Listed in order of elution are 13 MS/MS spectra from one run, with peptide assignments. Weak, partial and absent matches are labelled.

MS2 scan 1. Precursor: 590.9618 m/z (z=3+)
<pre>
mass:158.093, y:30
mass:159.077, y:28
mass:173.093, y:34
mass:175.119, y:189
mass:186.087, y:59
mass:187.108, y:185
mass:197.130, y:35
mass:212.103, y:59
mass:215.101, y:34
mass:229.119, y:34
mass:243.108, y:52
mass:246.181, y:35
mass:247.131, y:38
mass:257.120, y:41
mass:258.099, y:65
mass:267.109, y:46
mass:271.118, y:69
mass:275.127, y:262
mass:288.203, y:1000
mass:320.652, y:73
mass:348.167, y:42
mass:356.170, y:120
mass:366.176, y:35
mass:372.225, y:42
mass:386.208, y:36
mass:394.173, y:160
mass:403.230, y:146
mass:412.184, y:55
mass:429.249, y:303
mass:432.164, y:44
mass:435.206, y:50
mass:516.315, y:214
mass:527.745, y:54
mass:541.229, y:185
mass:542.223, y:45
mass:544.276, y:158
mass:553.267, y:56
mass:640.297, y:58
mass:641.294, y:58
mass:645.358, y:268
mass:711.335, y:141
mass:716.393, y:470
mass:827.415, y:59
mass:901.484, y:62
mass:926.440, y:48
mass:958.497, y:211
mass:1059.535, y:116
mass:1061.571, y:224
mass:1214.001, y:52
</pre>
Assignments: -
Best hit: no confident match

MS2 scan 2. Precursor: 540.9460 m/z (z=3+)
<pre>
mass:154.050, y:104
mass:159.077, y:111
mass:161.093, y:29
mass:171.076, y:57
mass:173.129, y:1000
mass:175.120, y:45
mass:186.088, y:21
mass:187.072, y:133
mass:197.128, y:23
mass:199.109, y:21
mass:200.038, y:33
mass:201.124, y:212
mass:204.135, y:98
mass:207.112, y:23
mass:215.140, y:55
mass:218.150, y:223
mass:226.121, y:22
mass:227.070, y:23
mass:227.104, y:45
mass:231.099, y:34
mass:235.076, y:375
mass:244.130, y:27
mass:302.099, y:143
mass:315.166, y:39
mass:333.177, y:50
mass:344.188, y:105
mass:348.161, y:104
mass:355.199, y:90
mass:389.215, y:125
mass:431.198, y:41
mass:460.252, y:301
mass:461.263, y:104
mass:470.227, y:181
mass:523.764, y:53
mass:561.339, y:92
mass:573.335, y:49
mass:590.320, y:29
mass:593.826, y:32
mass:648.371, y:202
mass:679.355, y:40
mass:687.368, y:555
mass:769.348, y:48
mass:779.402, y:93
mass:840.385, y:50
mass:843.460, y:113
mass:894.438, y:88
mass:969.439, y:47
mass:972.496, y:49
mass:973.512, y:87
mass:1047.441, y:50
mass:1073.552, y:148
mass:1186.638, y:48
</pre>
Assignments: 687.37 [y6+], 218.15 [y2+], 201.12 [y2-NH3+], 470.23 [internal PEKD], 1073.55 [y10+], 843.46 [y8+], 344.19 [y6++], 348.16 [internal SM(ox)I], 461.26 [y4+], 355.20 [internal PEK], 333.18 [y3+], 972.50 [y9+], 1186.64 [y11+], 315.17 [y3-H2O+], 593.83 [y11++], 590.32 [y5+]
Best hit: VVSM(ox)ITEGVPEKDAK via the M+2 peak, probability 0.90
Modifications: oxidation on M4
Explained intensity: 35%
Bonds covered: 9 of 14

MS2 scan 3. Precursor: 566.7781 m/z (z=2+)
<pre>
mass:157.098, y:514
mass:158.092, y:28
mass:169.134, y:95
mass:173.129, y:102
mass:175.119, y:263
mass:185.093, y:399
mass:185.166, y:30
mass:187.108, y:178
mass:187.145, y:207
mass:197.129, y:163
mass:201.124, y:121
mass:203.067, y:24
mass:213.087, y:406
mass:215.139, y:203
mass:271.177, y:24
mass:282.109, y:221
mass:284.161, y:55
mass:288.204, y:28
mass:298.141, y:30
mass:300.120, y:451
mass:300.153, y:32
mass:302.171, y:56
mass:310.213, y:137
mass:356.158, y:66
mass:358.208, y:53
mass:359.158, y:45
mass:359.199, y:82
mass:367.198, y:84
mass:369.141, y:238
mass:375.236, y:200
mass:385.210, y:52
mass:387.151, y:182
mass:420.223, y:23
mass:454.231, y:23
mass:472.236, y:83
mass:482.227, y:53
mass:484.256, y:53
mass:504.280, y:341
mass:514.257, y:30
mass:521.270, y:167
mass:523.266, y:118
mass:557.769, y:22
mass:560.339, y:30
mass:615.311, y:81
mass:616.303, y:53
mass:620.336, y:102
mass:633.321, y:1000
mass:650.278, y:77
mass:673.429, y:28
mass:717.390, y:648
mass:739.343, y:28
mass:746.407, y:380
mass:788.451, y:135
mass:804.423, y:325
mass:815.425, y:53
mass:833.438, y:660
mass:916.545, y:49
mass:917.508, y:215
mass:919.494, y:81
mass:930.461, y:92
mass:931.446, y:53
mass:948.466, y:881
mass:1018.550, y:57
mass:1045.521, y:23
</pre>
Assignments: -
Best hit: no confident match

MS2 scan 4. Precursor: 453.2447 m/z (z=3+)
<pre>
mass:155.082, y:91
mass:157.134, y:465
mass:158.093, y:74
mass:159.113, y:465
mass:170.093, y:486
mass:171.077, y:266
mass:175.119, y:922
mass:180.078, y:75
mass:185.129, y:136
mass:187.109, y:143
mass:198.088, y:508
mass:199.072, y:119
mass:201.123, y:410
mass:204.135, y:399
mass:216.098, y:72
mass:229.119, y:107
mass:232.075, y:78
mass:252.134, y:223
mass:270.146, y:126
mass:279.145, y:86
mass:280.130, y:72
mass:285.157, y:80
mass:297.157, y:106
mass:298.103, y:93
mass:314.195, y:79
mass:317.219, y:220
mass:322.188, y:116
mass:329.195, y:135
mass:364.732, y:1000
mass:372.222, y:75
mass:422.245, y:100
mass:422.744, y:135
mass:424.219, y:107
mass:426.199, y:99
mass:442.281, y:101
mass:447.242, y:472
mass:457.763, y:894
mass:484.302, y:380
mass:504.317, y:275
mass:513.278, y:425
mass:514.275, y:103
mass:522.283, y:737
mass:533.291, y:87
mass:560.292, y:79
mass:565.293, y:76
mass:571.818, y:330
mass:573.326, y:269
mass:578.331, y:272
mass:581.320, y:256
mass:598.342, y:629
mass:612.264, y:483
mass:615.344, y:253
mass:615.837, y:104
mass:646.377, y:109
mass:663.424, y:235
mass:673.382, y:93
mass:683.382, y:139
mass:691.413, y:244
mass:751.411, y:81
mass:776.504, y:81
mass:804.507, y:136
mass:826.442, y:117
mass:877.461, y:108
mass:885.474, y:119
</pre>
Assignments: 364.73 [y6++], 175.12 [y1+], 457.76 [y8++], 522.28 [y9++], 598.34 [y5-NH3+], 198.09 [b2-H2O+], 612.26 [b6-H2O+], 447.24 [precursor-H2O+++], 159.11 [internal SV-CO], 513.28 [y9-H2O++], 201.12 [internal VE-CO], 484.30 [y4-NH3+], 571.82 [y10++], 187.11 [internal SV], 199.07 [b2-NH3+], 229.12 [internal VE], 297.16 [b3-H2O+], 422.25 [y7++], 426.20 [b4-H2O+], 285.16 [internal ING], 314.20 [y2-NH3+], 158.09 [y1-NH3+], 216.10 [b2+]
Best hit: QSVEADINGLRR, probability 0.90
Modifications: none
Explained intensity: 56%
Bonds covered: 6 of 11

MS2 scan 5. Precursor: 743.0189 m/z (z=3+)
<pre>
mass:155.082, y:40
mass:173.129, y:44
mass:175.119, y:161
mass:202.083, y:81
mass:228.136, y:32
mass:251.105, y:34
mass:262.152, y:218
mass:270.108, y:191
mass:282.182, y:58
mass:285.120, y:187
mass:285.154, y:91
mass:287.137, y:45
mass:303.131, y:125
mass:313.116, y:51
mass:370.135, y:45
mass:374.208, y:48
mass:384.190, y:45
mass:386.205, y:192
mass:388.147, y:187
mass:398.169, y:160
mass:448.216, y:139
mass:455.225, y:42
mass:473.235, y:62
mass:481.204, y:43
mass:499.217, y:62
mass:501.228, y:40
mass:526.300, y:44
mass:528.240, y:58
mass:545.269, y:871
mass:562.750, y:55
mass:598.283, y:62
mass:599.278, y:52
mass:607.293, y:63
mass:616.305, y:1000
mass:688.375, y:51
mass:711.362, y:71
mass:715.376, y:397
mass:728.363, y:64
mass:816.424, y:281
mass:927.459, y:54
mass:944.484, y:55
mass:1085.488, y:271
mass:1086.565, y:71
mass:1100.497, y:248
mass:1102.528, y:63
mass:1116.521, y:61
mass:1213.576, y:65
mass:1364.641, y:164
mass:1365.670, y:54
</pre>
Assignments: 616.31 [y6+], 545.27 [y5+], 262.15 [y2+], 270.11 [internal PGD], 388.15 [b4+], 175.12 [y1+], 398.17 [internal PGDQ], 448.22 [y4+], 303.13 [a3+], 285.15 [internal ANV], 499.22 [internal PGDQT], 282.18 [internal IAP], 528.24 [y5-NH3+], 599.28 [y6-NH3+], 313.12 [b3-H2O+], 370.14 [b4-H2O+], 155.08 [internal PG]
Best hit: DSQGANVGRNPGDQTIAPGESR via the M+1 peak, probability 0.35; alternatively DSQGANVGRN(deam)PGDQTIAPGESR, probability 0.25; alternatively DSQGAN(deam)VGRNPGDQTIAPGESR, probability 0.20; alternatively DSQGANVGRNPGDQ(deam)TIAPGESR, probability 0.05

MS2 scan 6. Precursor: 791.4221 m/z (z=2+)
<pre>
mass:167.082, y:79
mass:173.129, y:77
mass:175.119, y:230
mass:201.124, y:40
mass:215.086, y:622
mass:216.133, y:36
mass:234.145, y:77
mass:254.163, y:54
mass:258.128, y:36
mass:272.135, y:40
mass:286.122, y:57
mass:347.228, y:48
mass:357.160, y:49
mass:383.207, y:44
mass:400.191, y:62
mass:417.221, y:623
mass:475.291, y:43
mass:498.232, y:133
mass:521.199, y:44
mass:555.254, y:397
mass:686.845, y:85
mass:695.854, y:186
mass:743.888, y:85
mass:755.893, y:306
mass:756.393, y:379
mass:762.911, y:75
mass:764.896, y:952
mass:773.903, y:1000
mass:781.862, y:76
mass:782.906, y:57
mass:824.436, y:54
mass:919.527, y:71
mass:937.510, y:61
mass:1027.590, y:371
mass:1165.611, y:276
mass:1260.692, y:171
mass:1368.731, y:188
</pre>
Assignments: 417.22 [y3+], 555.25 [b4+], 1027.59 [y9+], 1165.61 [b10+], 175.12 [y1+], 695.85 [b12-NH3++], 400.19 [y3-NH3+], 937.51 [b8+], 782.91 [precursor-NH3++], 824.44 [b7+], 254.16 [b2+], 383.21 [b3+], 272.14 [y2-NH3+]
Best hit: RPED(cam)GIVLIDQNR, probability 0.45; alternatively RPE(cam)DGIVLIDQNR, probability 0.15; alternatively (cam)-RPEDGIVLIDQNR, probability 0.10

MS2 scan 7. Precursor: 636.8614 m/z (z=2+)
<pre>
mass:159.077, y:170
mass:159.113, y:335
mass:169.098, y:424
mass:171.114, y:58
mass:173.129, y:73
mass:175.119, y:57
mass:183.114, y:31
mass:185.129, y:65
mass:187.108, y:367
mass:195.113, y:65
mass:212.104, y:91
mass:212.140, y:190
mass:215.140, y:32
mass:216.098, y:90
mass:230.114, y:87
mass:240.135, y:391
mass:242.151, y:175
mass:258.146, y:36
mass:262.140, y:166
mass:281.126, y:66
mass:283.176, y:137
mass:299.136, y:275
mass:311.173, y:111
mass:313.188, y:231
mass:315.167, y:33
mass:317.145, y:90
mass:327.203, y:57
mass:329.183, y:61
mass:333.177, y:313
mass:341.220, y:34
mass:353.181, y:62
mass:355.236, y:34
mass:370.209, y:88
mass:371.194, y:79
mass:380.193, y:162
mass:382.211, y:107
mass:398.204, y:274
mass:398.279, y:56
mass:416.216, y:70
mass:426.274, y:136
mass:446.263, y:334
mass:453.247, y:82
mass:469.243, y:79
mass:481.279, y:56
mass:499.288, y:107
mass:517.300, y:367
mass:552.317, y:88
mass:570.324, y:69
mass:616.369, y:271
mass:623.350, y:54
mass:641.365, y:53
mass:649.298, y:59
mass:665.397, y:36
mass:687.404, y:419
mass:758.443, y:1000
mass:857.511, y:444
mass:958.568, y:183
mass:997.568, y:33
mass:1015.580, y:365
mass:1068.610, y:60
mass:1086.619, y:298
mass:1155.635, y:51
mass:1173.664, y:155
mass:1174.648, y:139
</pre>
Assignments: -
Best hit: none found

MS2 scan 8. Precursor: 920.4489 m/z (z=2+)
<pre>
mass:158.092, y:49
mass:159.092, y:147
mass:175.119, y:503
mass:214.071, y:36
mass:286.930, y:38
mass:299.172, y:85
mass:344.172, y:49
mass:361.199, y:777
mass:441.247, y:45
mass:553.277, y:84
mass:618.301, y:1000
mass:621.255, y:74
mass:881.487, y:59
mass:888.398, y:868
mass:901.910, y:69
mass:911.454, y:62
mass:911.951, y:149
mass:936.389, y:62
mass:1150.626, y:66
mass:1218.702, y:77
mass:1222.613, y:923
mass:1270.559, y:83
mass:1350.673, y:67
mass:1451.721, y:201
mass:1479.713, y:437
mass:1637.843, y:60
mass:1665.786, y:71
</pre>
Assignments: -
Best hit: no confident match

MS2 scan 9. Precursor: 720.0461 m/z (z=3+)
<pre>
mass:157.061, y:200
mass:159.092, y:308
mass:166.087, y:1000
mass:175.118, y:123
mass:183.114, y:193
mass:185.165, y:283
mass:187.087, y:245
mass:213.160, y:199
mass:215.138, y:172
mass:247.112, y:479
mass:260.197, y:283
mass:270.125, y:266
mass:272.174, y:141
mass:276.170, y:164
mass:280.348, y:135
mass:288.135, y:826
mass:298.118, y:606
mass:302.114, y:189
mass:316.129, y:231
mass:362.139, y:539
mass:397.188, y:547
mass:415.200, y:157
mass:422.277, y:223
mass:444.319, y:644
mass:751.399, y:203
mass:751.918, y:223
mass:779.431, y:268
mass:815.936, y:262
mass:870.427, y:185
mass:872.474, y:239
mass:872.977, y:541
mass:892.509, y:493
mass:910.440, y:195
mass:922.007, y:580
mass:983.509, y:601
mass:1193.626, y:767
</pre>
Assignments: 288.14 [a2+], 444.32 [y4+], 298.12 [b2-H2O+], 922.01 [y16++], 397.19 [b3-H2O+], 159.09 [imm(W)], 260.20 [y2+], 815.94 [y14++], 872.47 [y15++], 316.13 [b2+], 415.20 [b3+]
Best hit: EWVLENQANRPVYN(deam)ALLK, probability 0.45; alternatively EWVLEN(deam)QANRPVYNALLK, probability 0.20; alternatively EWVLENQAN(deam)RPVYNALLK, probability 0.20; alternatively EWVLENQ(deam)ANRPVYNALLK, probability 0.05

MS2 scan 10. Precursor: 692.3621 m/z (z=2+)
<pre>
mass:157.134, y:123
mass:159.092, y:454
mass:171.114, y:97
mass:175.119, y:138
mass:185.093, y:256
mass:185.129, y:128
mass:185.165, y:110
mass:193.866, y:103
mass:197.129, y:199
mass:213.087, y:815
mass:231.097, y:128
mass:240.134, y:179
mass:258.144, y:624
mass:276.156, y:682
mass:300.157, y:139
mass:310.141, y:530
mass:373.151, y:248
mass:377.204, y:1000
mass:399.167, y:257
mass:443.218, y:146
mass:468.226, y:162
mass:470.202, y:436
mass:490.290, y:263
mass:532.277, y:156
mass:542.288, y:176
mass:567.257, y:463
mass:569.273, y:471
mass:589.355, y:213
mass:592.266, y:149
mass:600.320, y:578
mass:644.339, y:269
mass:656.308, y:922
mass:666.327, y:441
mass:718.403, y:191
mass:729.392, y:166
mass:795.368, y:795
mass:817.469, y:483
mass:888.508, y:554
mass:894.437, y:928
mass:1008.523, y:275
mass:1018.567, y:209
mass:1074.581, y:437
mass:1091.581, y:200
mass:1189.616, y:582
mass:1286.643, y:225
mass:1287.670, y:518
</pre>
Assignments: 377.20 [y3+], 894.44 [b8+], 213.09 [internal PD], 795.37 [b7+], 276.16 [y2+], 258.14 [y2-H2O+], 1189.62 [y10+], 888.51 [y8+], 310.14 [b3+], 817.47 [y7+], 569.27 [internal PDWAV], 567.26 [b5+], 159.09 [imm(W)], 666.33 [b6+], 1074.58 [y9+], 470.20 [internal PDWA], 490.29 [y4+], 399.17 [internal PDW], 185.09 [internal PD-CO], 373.15 [internal DWA], 589.36 [y5+], 718.40 [y6+], 300.16 [internal AVE], 231.10 [internal TE], 171.11 [internal AV]
Best hit: PPDWAVEVLTEK, probability 0.99
Modifications: none
Explained intensity: 69%
Bonds covered: 9 of 11
Termini: one end was not made by the enzyme

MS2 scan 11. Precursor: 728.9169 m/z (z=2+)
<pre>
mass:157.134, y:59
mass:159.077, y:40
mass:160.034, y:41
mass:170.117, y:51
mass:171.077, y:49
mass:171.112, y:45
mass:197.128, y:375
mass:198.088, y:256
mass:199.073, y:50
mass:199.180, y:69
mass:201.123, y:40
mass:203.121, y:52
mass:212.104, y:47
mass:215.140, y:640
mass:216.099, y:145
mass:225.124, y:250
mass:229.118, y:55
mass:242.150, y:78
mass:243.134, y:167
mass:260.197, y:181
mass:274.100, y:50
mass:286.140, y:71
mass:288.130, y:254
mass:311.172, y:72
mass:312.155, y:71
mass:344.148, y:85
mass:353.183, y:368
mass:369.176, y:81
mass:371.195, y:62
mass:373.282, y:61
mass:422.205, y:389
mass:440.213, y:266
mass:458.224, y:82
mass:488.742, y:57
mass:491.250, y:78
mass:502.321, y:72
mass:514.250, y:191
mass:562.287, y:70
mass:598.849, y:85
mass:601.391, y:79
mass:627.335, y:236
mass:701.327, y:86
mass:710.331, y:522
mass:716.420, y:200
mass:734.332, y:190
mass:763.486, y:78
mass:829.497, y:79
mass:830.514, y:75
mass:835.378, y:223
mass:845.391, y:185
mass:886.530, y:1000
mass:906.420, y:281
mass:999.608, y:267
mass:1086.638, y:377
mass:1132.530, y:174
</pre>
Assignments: -
Best hit: not identified

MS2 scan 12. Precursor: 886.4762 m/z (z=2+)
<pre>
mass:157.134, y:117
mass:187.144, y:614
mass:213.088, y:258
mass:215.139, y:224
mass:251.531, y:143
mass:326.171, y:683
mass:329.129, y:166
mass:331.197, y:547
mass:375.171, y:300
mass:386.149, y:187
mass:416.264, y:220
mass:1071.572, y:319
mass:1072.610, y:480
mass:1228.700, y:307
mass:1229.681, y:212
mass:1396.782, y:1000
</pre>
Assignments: 1396.78 [y13+], 187.14 [a2+], 1072.61 [y9+], 1228.70 [y11+], 375.17 [b3+], 215.14 [b2+], 416.26 [y3+], 386.15 [internal C(cam)PAG], 329.13 [internal C(cam)PA]
Best hit: TIC(cam)PAGVDVSELILQR via the M+1 peak, probability 0.90
Modifications: carbamidomethylation on C3
Explained intensity: 61%
Bonds covered: 5 of 15

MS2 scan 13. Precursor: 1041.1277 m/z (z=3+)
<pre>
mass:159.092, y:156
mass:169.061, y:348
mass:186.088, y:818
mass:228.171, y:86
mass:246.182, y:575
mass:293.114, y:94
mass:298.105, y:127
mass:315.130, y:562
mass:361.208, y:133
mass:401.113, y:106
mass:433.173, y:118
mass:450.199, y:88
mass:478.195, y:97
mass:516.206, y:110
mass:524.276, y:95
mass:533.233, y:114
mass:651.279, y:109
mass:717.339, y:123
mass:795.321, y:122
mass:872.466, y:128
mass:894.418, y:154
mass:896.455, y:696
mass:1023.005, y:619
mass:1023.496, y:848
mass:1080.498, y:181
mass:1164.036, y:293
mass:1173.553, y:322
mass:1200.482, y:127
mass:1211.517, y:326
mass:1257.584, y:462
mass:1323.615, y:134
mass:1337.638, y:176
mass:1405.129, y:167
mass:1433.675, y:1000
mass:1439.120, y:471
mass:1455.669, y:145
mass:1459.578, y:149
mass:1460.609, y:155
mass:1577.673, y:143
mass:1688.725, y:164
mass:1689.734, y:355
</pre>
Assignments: 1433.68 [y12+], 186.09 [b2+], 896.46 [y7+], 246.18 [y2+], 315.13 [b3+], 169.06 [b2-NH3+], 1173.55 [y10+], 1164.04 [y19++], 1688.73 [b13+], 159.09 [imm(W)], 1459.58 [b11+], 361.21 [y3+], 298.11 [b3-NH3+], 717.34 [y12++], 795.32 [b6+], 651.28 [internal PQFYD], 478.20 [b4+], 524.28 [y4+], 293.11 [internal EY], 450.20 [a4+], 228.17 [y2-H2O+]
Best hit: GQEYMWWNNVETKPYGGYPQFYDVK + a sodium ion in place of a proton (+21.982 Da) (site open), probability 0.40

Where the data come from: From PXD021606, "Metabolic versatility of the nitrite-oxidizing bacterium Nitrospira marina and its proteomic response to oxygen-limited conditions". The origin of the sample is Nitrospira marina Nb-295. Filtered fixed cells lysed in SDS buffer; tube-gel trypsin digestion with reduction/alkylation; nanoLC C18 160 min gradient on Q Exactive Orbitrap, data-dependent top 15 MS/MS, m/z 380-1580. Recorded for this sample: strain: Nb-295; material: cells. The digestion used trypsin. Spectra from Q Exactive.